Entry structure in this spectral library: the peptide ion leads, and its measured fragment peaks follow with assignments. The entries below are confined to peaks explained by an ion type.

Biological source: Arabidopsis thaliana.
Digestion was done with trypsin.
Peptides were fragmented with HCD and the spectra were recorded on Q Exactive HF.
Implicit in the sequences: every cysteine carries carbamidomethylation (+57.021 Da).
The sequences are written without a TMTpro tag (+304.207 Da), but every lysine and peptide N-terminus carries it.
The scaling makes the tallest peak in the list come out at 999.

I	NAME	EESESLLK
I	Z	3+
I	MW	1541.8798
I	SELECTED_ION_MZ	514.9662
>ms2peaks
(102.055, 191) = imm. E
(173.128, 119) = internal SL-CO
(199.071, 111) = internal ES-H2O
(201.123, 64) = internal SL
(217.081, 40) = internal ES
(305.214, 135) = cleaved tag
(434.256, 180) = b1
(451.319, 999) = y1
(535.303, 37) = a2
(563.299, 252) = b2
(564.403, 489) = y2
(632.318, 108) = b3-H2O
(650.331, 189) = b3
(751.378, 56) = a4
(779.373, 220) = b4
(838.408, 52) = a5
(848.394, 341) = b5-H2O
(866.404, 240) = b5
Conf.: 0.99